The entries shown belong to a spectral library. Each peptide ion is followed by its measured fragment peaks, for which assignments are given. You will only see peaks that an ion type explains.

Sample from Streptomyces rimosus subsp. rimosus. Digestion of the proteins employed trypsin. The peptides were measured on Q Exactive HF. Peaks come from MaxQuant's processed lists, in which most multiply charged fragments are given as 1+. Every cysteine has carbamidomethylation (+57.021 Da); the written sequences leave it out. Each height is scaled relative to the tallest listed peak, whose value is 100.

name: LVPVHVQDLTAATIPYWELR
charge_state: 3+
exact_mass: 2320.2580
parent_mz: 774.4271
mz_values: [863.443, 185.165, 1077.578, 976.528, 1327.744, 1548.802, 175.120, 1531.783, 676.343, 213.160, 603.331, 288.204, 1148.615, 1001.587, 1173.659, 1102.631, 1084.619, 1244.703, 229.119, 233.129, 576.246, 1219.647, 197.129, 173.093, 261.125, 201.124, 1320.691, 334.189, 215.139, 888.497, 561.319, 169.134]
intensity_values: [100, 12, 11, 9, 8, 8, 7, 7, 7, 6, 6, 6, 6, 5, 5, 5, 4, 4, 4, 3, 3, 3, 3, 3, 3, 3, 3, 3, 2, 2, 2, 2]
label: ["y6", "a2", "y8", "y7", "b13-H2O", "y13", "y1", "y13-NH3", "int. PVHVQD", "b2", "y4", "y2", "y9", "b9", "b11", "b10", "b10-H2O", "b12", "int. DL", "int. PY-CO", "int. PYWE", "y10", "int. VP", "int. TA", "int. PY", "int. DL-CO", "y11", "int. PVH", "int. LT", "b8", "int. PVHVQ", "int. VP-CO"]
Posterior probability: 99%